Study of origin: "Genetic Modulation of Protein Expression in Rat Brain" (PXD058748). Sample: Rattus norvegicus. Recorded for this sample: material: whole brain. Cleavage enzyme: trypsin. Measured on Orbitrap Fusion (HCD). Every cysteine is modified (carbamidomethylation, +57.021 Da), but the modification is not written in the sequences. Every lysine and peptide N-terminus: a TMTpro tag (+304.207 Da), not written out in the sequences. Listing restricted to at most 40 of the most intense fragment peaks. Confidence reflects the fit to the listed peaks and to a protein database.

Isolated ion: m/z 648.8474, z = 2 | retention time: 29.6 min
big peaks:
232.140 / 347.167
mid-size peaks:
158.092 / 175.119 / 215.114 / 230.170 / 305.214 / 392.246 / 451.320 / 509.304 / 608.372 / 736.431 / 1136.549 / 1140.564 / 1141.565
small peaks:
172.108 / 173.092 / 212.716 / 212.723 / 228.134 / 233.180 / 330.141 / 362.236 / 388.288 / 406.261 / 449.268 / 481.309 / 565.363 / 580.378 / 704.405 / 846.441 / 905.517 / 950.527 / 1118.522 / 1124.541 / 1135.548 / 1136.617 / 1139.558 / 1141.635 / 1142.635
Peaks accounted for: 175.119 [y1]; 232.140 [y2]; 347.167 [y3]; 362.236 [b1]; 509.304 [b2]; 608.372 [b3]; 736.431 [b4]; 950.527 [b6]; 158.092 [y1-NH3]; 215.114 [y2-NH3]; 330.141 [y3-NH3]; 481.309 [a2]; 580.378 [a3]; 228.134 [int VQ]; 305.214 [intact tag]
Possible peptides:
  GFVQVDDGR, probability 0.99
Mods: only the fixed ones
Theoretical neutral mass: 1295.6795 Da
Error: +0.6 ppm
Matched intensity: 62%
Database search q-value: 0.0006
From protein: Arginine--tRNA ligase, cytoplasmic (Rars1, P40329)
Measured neutral mass: 1295.680 Da
Order not shown by the fragments: V5-D6